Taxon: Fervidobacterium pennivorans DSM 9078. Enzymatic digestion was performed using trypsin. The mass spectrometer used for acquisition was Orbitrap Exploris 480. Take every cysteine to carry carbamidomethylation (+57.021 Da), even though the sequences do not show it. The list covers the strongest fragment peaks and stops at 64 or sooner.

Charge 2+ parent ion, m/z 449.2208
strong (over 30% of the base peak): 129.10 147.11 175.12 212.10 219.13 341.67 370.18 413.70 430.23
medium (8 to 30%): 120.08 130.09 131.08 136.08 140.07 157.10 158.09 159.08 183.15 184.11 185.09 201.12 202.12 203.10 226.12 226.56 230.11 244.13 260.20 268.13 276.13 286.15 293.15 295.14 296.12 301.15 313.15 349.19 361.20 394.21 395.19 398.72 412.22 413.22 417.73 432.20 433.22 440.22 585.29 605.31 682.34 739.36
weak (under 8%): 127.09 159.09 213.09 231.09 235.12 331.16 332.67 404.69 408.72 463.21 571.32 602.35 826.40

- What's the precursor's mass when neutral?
  A neutral mass of 896.427 Da follows from (m/z − 1.00728) × 2.

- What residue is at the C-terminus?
  R = arginine.

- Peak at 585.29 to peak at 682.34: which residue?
  The observed gap, 97.05, agrees with the residue mass of proline (P), 97.05.

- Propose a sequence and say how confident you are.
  {"ASGPHSWR": 0.99}

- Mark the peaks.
  131.08 [a2], 158.09 [y1-17], 159.08 [b2], 159.09 [imm. W], 175.12 [y1], 293.15 [y4(2+)], 295.14 [b4-18], 313.15 [b4], 332.67 [y5-18(2+)], 341.67 [y5(2+)], 361.20 [y2], 370.18 [y6(2+)], 404.69 [y7-18(2+)], 413.70 [y7(2+)], 432.20 [b5-18], 440.22 [precursor-18(2+)], 585.29 [y4], 682.34 [y5], 739.36 [y6], 826.40 [y7]

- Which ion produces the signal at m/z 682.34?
  Identity of m/z 682.34: y5 - the last 5 residues (PHSWR), charge 1+.

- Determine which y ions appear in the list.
  y1, y2, y4, y5, y6 and y7.

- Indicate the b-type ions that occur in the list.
  b2 and b4.

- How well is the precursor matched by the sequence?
  The mass error is +1.9 ppm, as the calculated m/z is 449.2199.